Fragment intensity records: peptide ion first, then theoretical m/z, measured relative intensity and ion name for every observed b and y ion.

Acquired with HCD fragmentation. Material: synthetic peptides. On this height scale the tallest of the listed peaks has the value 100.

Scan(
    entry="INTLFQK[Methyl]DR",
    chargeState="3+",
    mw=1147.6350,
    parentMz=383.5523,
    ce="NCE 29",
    peak_mz=np.array([175.119, 228.134, 280.661, 290.146, 329.182, 354.195, 410.737, 432.257, 461.261, 487.769, 518.283, 560.315, 707.383, 820.468, 921.515]),
    height=np.array([46, 9, 4, 9, 9, 47, 43, 14, 74, 4, 100, 33, 88, 30, 3]),
    ann=["y1", "b2", "y4^2", "y2", "b3", "y5^2", "y6^2", "y3", "y7^2", "b8^2", "y8^2", "y4", "y5", "y6", "y7"]
)

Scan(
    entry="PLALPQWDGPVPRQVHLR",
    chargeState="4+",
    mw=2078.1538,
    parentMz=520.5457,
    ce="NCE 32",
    peak_mz=np.array([175.119, 211.144, 282.181, 288.203, 367.893, 386.900, 395.265, 453.275, 492.318, 502.809, 551.336, 562.306, 579.846, 620.377, 637.360, 730.399, 794.429, 842.955]),
    height=np.array([4, 6, 25, 1, 2, 3, 30, 11, 6, 3, 20, 7, 100, 15, 52, 45, 4, 3]),
    ann=["y1", "b2", "b3", "y2", "y9^3", "y10^3", "b4", "y7^2", "b5", "y8^2", "y9^2", "y14^3", "y10^2", "b6", "y11^2", "y12^2", "y13^2", "y14^2"]
)

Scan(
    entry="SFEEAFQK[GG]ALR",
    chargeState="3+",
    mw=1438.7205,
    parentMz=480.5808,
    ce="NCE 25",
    peak_mz=np.array([175.119, 235.108, 288.203, 301.193, 359.240, 364.150, 365.222, 438.756, 474.275, 493.193, 538.796, 541.251, 564.230, 601.378, 603.317, 676.852, 711.298, 729.437, 839.357, 876.505, 947.542, 1076.585]),
    height=np.array([17, 57, 14, 9, 34, 8, 10, 25, 25, 4, 21, 2, 9, 37, 100, 12, 3, 23, 1, 11, 11, 1]),
    ann=["y1", "b2", "y2", "y4^2", "y3", "b3", "y5^2", "y6^2", "y7^2", "b4", "y8^2", "b8^2", "b5", "y4", "y9^2", "y10^2", "b6", "y5", "b7", "y6", "y7", "y8"]
)

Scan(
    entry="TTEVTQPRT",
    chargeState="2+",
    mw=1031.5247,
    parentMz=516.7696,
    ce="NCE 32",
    peak_mz=np.array([120.066, 203.103, 276.167, 301.666, 332.145, 373.219, 431.214, 457.241, 466.246, 501.278, 532.261, 602.326, 701.394, 830.437, 913.474, 931.484]),
    height=np.array([2, 32, 1, 2, 14, 43, 4, 1, 2, 21, 1, 88, 63, 100, 2, 7]),
    ann=["y1", "b2", "y2", "y5^2", "b3", "y3", "b4", "b8^2", "y8^2", "y4", "b5", "y5", "y6", "y7", "b8", "y8"]
)

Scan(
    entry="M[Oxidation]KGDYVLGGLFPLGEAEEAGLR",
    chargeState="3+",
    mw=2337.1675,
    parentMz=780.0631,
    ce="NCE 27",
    peak_mz=np.array([175.119, 345.224, 412.205, 416.262, 440.715, 469.226, 525.768, 545.304, 571.296, 599.302, 611.249, 644.830, 647.829, 674.347, 704.371, 710.318, 732.881, 745.384, 823.402, 874.427, 880.423, 931.448, 937.445, 1044.532, 1050.529, 1141.585, 1197.597, 1288.653]),
    height=np.array([3, 2, 2, 5, 4, 11, 5, 6, 73, 3, 3, 22, 2, 7, 2, 9, 1, 15, 8, 11, 3, 48, 37, 15, 33, 100, 24, 12]),
    ann=["y1", "y3", "b7^2", "y4", "b8^2", "b9^2", "b10^2", "y5", "y11^2", "b11^2", "b5", "y12^2", "b12^2", "y6", "b13^2", "b6", "b14^2", "y7", "b7", "y8", "b8", "y9", "b9", "y10", "b10", "y11", "b11", "y12"]
)

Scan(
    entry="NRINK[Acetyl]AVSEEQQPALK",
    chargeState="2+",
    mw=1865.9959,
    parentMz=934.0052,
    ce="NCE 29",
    peak_mz=np.array([147.113, 260.197, 271.151, 331.234, 384.235, 428.287, 498.278, 556.345, 592.307, 656.336, 668.384, 684.404, 720.365, 739.421, 768.892, 804.410, 813.446, 838.489, 860.952, 1029.521, 1054.564, 1183.607, 1311.665, 1439.724, 1607.814]),
    height=np.array([12, 25, 5, 5, 5, 100, 3, 2, 2, 7, 10, 6, 17, 13, 2, 6, 6, 42, 2, 10, 18, 21, 20, 47, 8]),
    ann=["y1", "y2", "b2", "y3", "b3", "y4", "b4", "y5", "b10^2", "b11^2", "b5", "y6", "b12^2", "b6", "b13^2", "b14^2", "y7", "b7", "b15^2", "y9", "b9", "b10", "b11", "b12", "b14"]
)

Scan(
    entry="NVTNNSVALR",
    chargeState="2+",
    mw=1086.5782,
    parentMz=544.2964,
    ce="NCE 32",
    peak_mz=np.array([175.119, 214.119, 288.203, 315.166, 359.240, 437.741, 458.309, 545.341, 659.383, 773.426, 874.474]),
    height=np.array([8, 19, 3, 4, 10, 1, 7, 12, 16, 27, 100]),
    ann=["y1", "b2", "y2", "b3", "y3", "y8^2", "y4", "y5", "y6", "y7", "y8"]
)

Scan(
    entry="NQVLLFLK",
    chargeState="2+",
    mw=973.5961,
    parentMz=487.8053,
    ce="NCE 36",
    peak_mz=np.array([147.113, 243.109, 260.197, 342.177, 407.265, 455.261, 520.349, 633.433, 732.502, 860.560]),
    height=np.array([66, 69, 79, 21, 91, 2, 67, 100, 43, 2]),
    ann=["y1", "b2", "y2", "b3", "y3", "b4", "y4", "y5", "y6", "y7"]
)

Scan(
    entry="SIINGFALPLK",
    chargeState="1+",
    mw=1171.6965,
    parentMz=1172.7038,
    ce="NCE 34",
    peak_mz=np.array([147.113, 201.123, 260.197, 314.207, 357.250, 470.334, 485.272, 541.371, 632.340, 688.439, 703.377, 745.461, 816.461, 859.504, 972.588]),
    height=np.array([18, 14, 13, 7, 100, 28, 9, 16, 11, 6, 16, 10, 4, 8, 7]),
    ann=["y1", "b2", "y2", "b3", "y3", "y4", "b5", "y5", "b6", "y6", "b7", "y7", "b8", "y8", "y9"]
)

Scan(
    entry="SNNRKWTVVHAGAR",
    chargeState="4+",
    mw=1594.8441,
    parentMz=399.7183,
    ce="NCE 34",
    peak_mz=np.array([175.119, 187.611, 202.082, 246.156, 256.140, 303.178, 305.675, 355.209, 374.215, 393.704, 405.733, 408.220, 427.583, 444.228, 465.597, 472.226, 493.762, 498.772, 503.611, 511.274, 543.296, 600.321, 610.342, 709.410, 810.458, 887.448, 986.517]),
    height=np.array([57, 2, 7, 5, 52, 43, 15, 2, 100, 6, 10, 1, 3, 6, 6, 5, 8, 2, 4, 57, 4, 10, 30, 6, 5, 2, 1]),
    ann=["y1", "y4^2", "b2", "y2", "y5^2", "y3", "y6^2", "y7^2", "y4", "b6^2", "y8^2", "b10^3", "y11^3", "b7^2", "y12^3", "b4", "b8^2", "y9^2", "y13^3", "y5", "b9^2", "b5", "y6", "y7", "y8", "b7", "b8"]
)

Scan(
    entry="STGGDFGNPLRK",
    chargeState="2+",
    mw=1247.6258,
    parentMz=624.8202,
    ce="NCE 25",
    peak_mz=np.array([147.113, 189.087, 246.108, 303.130, 303.214, 416.245, 416.298, 418.157, 473.759, 502.270, 513.351, 530.780, 551.767, 565.225, 581.304, 622.247, 627.394, 684.415, 736.290, 831.484, 946.510, 1003.532, 1060.553, 1102.528]),
    height=np.array([11, 31, 2, 6, 11, 12, 2, 31, 5, 19, 48, 100, 12, 7, 32, 3, 12, 42, 9, 45, 9, 10, 45, 10]),
    ann=["y1", "b2", "b3", "b4", "y2", "y7^2", "y3", "b5", "y8^2", "y9^2", "y4", "y10^2", "b11^2", "b6", "y11^2", "b7", "y5", "y6", "b8", "y7", "y8", "y9", "y10", "b11"]
)